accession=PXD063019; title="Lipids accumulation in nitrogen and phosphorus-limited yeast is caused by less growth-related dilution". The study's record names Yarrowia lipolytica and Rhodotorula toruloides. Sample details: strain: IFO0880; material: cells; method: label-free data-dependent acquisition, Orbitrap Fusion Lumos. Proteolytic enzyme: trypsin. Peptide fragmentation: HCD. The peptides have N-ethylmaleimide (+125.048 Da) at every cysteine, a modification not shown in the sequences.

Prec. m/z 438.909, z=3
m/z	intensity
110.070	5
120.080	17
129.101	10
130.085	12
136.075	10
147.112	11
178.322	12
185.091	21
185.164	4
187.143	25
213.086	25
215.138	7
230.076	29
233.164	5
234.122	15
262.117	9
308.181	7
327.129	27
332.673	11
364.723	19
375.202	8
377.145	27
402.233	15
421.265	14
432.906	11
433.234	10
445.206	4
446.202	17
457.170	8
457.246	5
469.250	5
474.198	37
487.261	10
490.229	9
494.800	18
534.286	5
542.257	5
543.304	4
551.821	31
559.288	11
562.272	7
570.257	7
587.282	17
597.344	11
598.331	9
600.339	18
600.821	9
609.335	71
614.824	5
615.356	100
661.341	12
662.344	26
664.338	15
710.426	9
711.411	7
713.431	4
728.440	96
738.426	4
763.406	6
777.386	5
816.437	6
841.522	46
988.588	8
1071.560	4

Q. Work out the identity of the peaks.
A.
mz,ion
147.112,y1
402.233,y4
615.356,y6
308.181,y6^2
728.440,y7
364.723,y7^2
841.522,y8
421.265,y8^2
988.588,y9
494.800,y9^2
551.821,y10^2
609.335,y11^2
213.086,b2
327.129,b3
474.198,b4
587.282,b5
457.246,b8^2
534.286,b10^2
129.101,y1-H2O
130.085,y1-NH3
597.344,y6-H2O
598.331,y6-NH3
710.426,y7-H2O
711.411,y7-NH3
543.304,y10-NH3^2
600.821,y11-NH3^2
457.170,b4-NH3
570.257,b5-NH3
185.091,a2
446.202,a4
559.288,a5
432.906,prec-H2O^3
433.234,prec-NH3^3
230.076,internal-DN
234.122,internal-NF-CO
262.117,internal-NF
375.202,internal-NFL
377.145,internal-DNF
490.229,internal-DNFL
120.080,imm(F)

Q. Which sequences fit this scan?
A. PDNFLIGRPGTK
Confidence in the match: very high, 99%

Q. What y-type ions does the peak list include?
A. y1, y4, y6, y7, y8, y9, y10 and y11.